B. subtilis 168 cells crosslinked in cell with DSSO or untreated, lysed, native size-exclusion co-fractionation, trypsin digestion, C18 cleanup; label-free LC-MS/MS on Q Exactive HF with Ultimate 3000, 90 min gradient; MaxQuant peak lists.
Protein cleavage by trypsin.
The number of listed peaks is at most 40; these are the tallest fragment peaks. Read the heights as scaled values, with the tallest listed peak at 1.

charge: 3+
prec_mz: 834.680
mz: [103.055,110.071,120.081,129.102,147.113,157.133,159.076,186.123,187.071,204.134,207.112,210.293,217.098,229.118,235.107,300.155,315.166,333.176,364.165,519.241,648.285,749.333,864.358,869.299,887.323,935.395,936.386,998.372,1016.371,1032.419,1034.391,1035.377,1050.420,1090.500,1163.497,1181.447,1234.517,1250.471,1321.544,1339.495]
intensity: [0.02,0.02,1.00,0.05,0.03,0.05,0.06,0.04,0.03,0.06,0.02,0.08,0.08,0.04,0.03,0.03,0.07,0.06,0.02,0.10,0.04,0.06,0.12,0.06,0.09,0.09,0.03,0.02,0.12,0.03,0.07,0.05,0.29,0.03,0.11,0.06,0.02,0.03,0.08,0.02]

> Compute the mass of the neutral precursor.
2501.018 Da; that is (m/z − 1.00728) times 3.

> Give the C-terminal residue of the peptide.
Lysine, written K.

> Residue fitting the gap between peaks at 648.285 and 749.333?
The match is threonine (T): gap 101.048, residue mass 101.048.

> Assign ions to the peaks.
147.11 (y1); 204.13 (y2); 333.18 (y3); 519.24 (y5); 648.29 (y6); 749.33 (y7); 864.36 (y8); 935.40 (y9); 1050.42 (y10); 1163.50 (y11); 887.32 (b8); 1034.39 (b9); 1181.45 (b10); 129.10 (y1-H2O); 186.12 (y2-H2O); 315.17 (y3-H2O); 1032.42 (y10-H2O); 869.30 (b8-H2O); 1016.37 (b9-H2O); 1250.47 (b11-H2O); 159.08 (int(SA)); 187.07 (int(DA)); 207.11 (int(SF-CO)); 217.10 (int(SF-H2O)); 229.12 (int(LD)); 235.11 (int(SF)); 300.16 (int(ALD)); 110.07 (imm H); 120.08 (imm F)

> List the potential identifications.
1) EMTHEDGSFFSALDADTEGEEGK - 99%